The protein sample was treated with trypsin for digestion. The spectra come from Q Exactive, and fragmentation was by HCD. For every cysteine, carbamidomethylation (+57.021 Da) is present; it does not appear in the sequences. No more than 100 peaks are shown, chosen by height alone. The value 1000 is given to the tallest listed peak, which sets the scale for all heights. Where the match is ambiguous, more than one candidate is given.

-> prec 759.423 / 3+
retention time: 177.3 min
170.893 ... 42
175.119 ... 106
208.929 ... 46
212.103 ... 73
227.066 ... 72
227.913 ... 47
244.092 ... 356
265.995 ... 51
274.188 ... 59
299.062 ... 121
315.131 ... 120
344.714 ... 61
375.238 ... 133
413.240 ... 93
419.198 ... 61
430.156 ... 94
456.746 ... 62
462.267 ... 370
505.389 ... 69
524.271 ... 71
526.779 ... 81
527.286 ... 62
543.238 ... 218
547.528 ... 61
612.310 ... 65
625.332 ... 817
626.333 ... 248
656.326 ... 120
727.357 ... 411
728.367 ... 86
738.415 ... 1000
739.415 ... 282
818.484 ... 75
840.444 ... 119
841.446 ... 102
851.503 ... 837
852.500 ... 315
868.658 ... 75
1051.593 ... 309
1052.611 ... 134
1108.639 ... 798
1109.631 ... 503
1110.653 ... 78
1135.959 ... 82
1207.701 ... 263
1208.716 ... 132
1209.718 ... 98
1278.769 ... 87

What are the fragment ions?
175.119 [y1], 274.188 [y2], 375.238 [y3], 462.267 [y4], 625.332 [y5], 738.415 [y6], 851.503 [y7], 1108.639 [y10], 1207.701 [y11], 244.092 [b2], 315.131 [b3], 430.156 [b4], 543.238 [b5], 656.326 [b6], 727.357 [b7], 840.444 [b8], 227.066 [b2-NH3], 413.240 [internal ADLL], 626.333 [y5 M+1], 739.415 [y6 M+1], 841.446 [b8 M+1], 852.500 [y7 M+1]

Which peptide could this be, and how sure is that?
{"DQADLLALGTAVGSILLYSTVR": 0.99}

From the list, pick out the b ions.
b2, b3, b4, b5, b6, b7 and b8.

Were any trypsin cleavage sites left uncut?
Count: 0.

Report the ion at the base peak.
Ion y6 is the peak at m/z 738.415: the last 6 residues (LYSTVR), charge 1+.

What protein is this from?
WD repeat-containing protein 43 (Wdr43, Q6ZQL4), residues 92 to 113.